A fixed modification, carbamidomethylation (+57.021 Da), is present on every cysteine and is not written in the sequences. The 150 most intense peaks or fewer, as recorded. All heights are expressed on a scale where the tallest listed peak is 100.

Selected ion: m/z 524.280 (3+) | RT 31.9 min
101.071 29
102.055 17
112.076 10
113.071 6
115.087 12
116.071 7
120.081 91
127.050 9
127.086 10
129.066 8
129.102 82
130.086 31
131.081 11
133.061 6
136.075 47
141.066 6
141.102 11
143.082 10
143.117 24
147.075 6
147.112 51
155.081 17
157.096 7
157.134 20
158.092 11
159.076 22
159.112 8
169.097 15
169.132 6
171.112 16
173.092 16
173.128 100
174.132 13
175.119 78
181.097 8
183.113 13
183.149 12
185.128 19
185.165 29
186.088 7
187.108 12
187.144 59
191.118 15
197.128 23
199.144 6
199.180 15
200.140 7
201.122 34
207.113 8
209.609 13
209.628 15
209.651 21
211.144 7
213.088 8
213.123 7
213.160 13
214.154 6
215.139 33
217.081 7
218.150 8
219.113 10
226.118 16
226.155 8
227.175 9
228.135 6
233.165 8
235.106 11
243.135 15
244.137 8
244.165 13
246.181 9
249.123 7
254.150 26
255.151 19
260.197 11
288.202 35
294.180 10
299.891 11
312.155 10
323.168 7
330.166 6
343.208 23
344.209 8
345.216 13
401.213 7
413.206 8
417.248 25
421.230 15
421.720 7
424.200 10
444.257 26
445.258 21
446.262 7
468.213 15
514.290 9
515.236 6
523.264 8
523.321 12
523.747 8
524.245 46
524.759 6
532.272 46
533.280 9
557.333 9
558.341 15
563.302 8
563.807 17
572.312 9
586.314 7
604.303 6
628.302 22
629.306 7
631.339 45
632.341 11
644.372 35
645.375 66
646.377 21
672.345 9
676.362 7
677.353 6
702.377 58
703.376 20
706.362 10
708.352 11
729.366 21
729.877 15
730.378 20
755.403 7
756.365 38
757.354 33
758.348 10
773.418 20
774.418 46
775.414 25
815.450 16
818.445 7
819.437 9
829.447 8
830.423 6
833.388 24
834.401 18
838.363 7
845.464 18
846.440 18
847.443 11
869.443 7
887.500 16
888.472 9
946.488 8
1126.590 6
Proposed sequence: LNRQ(+0.98)N(+0.98)QIAVDEIR - 75%; LN(+0.98)RQN(+0.98)QIAVDEIR - 15%; LN(+0.98)RQ(+0.98)NQIAVDEIR - 5%
Same sequence; the site is what is uncertain.
Protein: Myeloperoxidase (MPO, P05164)
Location: 557-569
Protein's organism: Homo sapiens
Measured neutral mass: 1569.818 Da
Ion assignments for the leading candidate: 101.071: immonium Q, 102.055: immonium E, 158.092: y1-NH3, 175.119: y1, 200.140: a2, 228.135: b2, 288.202: y2, 417.248: y3, 515.236: y4-NH3, 532.272: y4, 533.280: y4 13C, 628.302: b5, 629.306: b5 13C, 631.339: y5, 632.341: y5 13C, 672.345: y11++, 702.377: y6, 703.376: y6 13C, 729.366: y12++, 756.365: b6, 815.450: y7, 869.443: b7

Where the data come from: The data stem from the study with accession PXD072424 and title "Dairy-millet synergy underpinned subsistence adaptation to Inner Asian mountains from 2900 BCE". The sample derives from Homo sapiens. Sample details: material: dental calculus; extract: EDTA demineralization, FASP tryptic digest. Peptides were generated by digestion with trypsin. Analysis was carried out on Q Exactive HF.